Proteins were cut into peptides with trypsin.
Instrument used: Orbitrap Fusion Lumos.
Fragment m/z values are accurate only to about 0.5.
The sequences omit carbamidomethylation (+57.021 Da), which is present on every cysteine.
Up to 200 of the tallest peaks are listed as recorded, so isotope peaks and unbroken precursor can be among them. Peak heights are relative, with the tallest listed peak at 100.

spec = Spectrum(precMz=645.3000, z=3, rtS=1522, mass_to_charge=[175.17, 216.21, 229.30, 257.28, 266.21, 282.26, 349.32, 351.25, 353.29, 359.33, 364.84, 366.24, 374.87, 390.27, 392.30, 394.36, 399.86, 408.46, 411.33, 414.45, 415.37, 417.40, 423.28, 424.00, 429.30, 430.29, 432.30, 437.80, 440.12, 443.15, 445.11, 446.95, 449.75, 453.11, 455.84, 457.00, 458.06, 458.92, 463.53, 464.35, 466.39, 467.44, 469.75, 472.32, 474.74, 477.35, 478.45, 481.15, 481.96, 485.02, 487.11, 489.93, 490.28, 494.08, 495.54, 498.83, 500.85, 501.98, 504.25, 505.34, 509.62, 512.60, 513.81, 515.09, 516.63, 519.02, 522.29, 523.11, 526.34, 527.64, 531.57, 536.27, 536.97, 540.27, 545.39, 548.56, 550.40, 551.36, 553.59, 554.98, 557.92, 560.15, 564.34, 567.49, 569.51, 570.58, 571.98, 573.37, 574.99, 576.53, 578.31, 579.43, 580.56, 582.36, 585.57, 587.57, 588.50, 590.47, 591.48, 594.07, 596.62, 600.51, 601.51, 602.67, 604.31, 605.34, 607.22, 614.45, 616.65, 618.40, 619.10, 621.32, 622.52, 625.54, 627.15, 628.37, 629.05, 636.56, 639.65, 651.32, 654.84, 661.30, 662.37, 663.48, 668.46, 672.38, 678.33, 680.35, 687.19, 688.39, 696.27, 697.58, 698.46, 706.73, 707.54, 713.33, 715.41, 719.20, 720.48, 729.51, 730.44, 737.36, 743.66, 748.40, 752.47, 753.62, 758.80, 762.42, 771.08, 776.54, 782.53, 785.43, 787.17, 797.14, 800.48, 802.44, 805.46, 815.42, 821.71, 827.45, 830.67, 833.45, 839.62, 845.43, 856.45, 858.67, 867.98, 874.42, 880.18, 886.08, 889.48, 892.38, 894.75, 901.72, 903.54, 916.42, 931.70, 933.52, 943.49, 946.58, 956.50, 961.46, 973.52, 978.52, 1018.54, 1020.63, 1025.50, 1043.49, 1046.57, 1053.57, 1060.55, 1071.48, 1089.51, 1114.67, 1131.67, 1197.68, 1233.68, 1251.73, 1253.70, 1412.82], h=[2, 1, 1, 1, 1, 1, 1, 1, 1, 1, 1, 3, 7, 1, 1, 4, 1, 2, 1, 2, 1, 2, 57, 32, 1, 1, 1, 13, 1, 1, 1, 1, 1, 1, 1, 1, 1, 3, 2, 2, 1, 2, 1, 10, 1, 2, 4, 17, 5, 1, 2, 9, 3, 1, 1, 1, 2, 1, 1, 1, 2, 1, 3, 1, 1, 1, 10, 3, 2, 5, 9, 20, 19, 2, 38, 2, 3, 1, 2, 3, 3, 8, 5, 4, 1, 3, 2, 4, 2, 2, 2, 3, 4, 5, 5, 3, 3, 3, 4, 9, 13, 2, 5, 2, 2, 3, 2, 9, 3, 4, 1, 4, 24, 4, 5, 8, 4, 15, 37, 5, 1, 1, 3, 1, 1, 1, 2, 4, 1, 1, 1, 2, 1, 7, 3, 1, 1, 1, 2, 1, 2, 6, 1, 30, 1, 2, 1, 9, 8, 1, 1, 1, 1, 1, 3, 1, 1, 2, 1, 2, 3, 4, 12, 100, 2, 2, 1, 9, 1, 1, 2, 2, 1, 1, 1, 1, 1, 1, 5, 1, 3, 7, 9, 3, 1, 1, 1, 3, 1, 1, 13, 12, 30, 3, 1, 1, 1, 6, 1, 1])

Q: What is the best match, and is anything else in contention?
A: AGQHQSAGHSQPPSSSGSAR - 99%

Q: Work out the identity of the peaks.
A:
y1 175.17
y5 477.35
y6 564.34
y7 651.32
y8 748.40
y9 845.43
y9²⁺ 423.28
y10 973.52
y11 1060.55
y16²⁺ 771.08
y17²⁺ 839.62
y17³⁺ 560.15
b5 522.29
b7 680.35
b8 737.36
b9 874.42
b9²⁺ 437.80
b10 961.46
b11 1089.51
b11²⁺ 545.39
b12²⁺ 594.07
y10-NH3 956.50
b7-H2O 662.37
b10-H2O 943.49
b10-H2O²⁺ 472.32
b11-H2O 1071.48
b11-H2O²⁺ 536.27
p-H2O³⁺ 639.65
b5+i 523.11
b7-H2O+i 663.48

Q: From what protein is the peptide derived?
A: 5'-nucleotidase domain-containing protein 2 (NT5DC2, A0ABM5FKD5), residues 59 to 78.

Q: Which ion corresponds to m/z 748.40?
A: mz=748.40; ion=y8; description=the last 8 residues (PSSSGSAR), charge 1+

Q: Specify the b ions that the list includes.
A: b5, b7, b8, b9, b10, b11 and b12.